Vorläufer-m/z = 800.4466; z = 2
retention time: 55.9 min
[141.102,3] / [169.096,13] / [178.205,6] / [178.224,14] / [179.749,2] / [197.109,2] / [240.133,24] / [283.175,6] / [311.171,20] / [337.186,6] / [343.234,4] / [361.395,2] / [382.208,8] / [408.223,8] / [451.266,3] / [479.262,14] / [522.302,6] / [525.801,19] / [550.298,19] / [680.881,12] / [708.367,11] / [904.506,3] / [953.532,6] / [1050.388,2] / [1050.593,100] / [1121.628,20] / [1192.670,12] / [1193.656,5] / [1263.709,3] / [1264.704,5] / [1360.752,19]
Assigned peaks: a2 at 141.102 | b2 at 169.096 | b3 at 240.133 | int AAPA at 311.171 | b4 at 337.186 | y3 at 343.234 | b5 at 408.223 | a6 at 451.266 | b6 at 479.262 | a7 at 522.302 | y9++ at 525.801 | b7 at 550.298 | y13++ at 680.881 | int PPAEK(+114.04)A at 708.367 | y8 at 953.532 | y9 at 1050.593 | y10 at 1121.628 | y11 at 1192.670 | y12 at 1263.709 | y13 at 1360.752
Candidate peptides: {"PAAPAAAPPAEK(+114.04)APVK": "confident"}
Chemical formula: C72H118N20O21; Monoisotopic mass: 1598.8780 Da; Precursor error: +0.4 ppm; Bonds covered: 8 of 15; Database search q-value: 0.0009; Protein match: Histone H1.2 (H1-2, P16403); Residues: 6-21; Organism: Homo sapiens; Precursor neutral mass: 1598.879 Da; Specificity: one end was not made by the enzyme

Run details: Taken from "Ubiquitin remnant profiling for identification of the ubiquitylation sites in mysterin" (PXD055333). Organism of origin: Homo sapiens. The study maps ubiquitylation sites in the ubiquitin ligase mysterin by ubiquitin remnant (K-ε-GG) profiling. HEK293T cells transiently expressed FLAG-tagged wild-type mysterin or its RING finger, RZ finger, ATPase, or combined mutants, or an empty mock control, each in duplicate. The sample: strain: HEK293T; material: cells; extract: K-ε-GG ubiquitin remnant peptide enrichment. Digestion of the proteins employed trypsin. MS instrument: Orbitrap Fusion Lumos | fragmentation: HCD.